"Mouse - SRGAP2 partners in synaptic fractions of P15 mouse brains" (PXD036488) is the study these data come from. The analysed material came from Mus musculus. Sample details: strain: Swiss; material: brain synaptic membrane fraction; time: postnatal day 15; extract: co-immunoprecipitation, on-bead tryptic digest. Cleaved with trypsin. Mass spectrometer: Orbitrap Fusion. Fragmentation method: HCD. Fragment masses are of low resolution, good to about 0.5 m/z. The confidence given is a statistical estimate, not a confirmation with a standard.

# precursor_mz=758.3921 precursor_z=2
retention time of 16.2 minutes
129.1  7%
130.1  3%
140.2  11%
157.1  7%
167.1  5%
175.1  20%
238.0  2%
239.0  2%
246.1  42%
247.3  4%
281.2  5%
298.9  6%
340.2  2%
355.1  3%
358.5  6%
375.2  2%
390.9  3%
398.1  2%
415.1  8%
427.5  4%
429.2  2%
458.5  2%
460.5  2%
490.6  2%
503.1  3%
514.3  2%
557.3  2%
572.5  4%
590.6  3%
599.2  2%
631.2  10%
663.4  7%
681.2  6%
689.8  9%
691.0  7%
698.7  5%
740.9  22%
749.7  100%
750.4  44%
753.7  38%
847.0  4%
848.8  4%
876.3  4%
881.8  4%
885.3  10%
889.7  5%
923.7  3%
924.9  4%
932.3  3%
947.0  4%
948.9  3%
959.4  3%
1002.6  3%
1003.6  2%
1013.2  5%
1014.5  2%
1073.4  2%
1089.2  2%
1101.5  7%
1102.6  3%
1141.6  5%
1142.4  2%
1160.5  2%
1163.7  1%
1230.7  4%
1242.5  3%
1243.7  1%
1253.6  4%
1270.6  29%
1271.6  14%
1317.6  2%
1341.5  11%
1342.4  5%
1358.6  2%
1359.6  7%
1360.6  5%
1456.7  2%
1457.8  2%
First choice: REEVLEEGAKEAR (confident, 99%)
Modified residues: none; Molecular formula: C62H106N20O24; Monoisotopic mass: 1514.7689 Da; Bond coverage: 9 of 12; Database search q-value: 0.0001; Source protein: Microtubule-associated protein 1A (Map1a, Q9QYR6); Organism: Mus musculus
Peak labels:
| m/z | ion |
|---|---|
| 175.1 | y1 |
| 246.1 | y2 |
| 375.2 | y3 |
| 503.1 | y4 |
| 631.2 | y6 |
| 1002.6 | y9 |
| 1101.5 | y10 |
| 1230.7 | y11 |
| 1359.6 | y12 |
| 415.1 | b3 |
| 514.3 | b4 |
| 885.3 | b7 |
| 1141.6 | b10 |
| 1270.6 | b11 |
| 1341.5 | b12 |
| 157.1 | y1-H2O |
| 557.3 | y5-NH3 |
| 398.1 | b3-NH3 |
| 1253.6 | b11-NH3 |
| 129.1 | a1 |
| 749.7 | prec-H2O^2 |
| 1003.6 | y9 M+1 |
| 1102.6 | y10 M+1 |
| 1142.4 | b10 M+1 |
| 1271.6 | b11 M+1 |
| 1342.4 | b12 M+1 |
| 1360.6 | y12 M+1 |